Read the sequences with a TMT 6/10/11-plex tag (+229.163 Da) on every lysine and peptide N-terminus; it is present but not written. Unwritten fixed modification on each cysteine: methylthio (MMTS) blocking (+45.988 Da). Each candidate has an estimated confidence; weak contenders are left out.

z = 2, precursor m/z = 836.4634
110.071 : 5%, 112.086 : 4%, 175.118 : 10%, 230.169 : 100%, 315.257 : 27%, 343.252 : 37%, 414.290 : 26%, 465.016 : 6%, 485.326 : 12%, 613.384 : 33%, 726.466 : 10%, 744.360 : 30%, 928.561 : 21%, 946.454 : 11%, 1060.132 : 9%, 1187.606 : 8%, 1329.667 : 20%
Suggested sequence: IAAQLTTPPSSNSR
Chance of being right: 99%
PTMs: only the fixed ones | Formula: C68[13C]4H123N20[15N]O24 | Calculated monoisotopic mass: 1670.9154 Da | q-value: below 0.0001 | Measured neutral mass: 1670.912 Da | Order not fixed by the main ion series: P8-S13
Peak assignments: 112.086 is imm. R-NH3, 175.118 is y1, 230.169 is tag ion, 315.257 is a1, 343.252 is b1, 414.290 is b2, 485.326 is b3, 613.384 is b4, 726.466 is b5, 744.360 is y7, 928.561 is b7, 946.454 is y9, 1187.606 is y11, 1329.667 is y13

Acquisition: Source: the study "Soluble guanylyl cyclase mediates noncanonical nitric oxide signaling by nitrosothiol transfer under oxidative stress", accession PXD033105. Species in the dataset: Mus musculus and Rattus norvegicus. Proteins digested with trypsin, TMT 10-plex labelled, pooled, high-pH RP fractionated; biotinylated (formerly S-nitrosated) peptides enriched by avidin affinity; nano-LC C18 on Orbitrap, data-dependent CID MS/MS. The digestion used trypsin. Source instrument: Q Exactive HF.